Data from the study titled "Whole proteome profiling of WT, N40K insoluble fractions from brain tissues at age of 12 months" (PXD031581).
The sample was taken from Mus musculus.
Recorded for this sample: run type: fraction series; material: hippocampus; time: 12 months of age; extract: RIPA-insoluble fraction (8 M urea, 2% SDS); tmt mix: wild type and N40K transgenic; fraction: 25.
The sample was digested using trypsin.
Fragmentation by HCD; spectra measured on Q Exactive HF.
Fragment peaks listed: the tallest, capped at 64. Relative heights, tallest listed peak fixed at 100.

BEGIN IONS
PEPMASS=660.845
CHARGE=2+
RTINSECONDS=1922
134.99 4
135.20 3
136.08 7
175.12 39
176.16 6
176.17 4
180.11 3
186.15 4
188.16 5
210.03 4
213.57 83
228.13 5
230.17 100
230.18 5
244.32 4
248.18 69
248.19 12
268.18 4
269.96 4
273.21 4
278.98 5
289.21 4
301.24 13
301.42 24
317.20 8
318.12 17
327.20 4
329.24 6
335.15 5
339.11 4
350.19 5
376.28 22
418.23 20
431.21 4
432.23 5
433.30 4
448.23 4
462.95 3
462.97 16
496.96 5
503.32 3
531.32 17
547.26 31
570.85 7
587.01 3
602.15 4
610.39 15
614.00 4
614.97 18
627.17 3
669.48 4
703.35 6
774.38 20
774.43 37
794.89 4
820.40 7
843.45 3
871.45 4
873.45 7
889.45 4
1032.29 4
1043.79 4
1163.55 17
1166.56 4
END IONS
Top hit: [TMT6plex]-SDDGVAVIC[Carbamidomethyl]R (confidence 99%)
Modifications: a TMT 6/10/11-plex tag on the N-terminus and carbamidomethylation on C9 | Chemical formula: C51[13C]4H94N15[15N]O19S | Monoisotopic mass: 1319.6706 Da | Explained intensity: 39% | Backbone bonds with an ion: 8 of 9 | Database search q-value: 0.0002 | From protein: Cell adhesion molecule 2 (Cadm2, Q8BLQ9) | Location: 195-204 | Species: Mus musculus | Order not fixed by the main ion series: G4-V5
Interpreted peaks:
- 175.12: y1 +R
- 335.15: y2 +C[Carbamidomethyl]
- 448.23: y3 +I
- 774.43: y7
- 889.45: y8 +D
- 317.20: b1 +[TMT6plex]-S
- 432.23: b2 +D
- 547.26: b3 +D
- 703.35: b5 +GV
- 774.38: b6 +A
- 873.45: b7 +V
- 318.12: y2-NH3
- 431.21: y3-NH3
- 871.45: y8-H2O
- 289.21: a1
- 228.13: internal GVA
- 327.20: internal GVAV
- 230.17: whole tag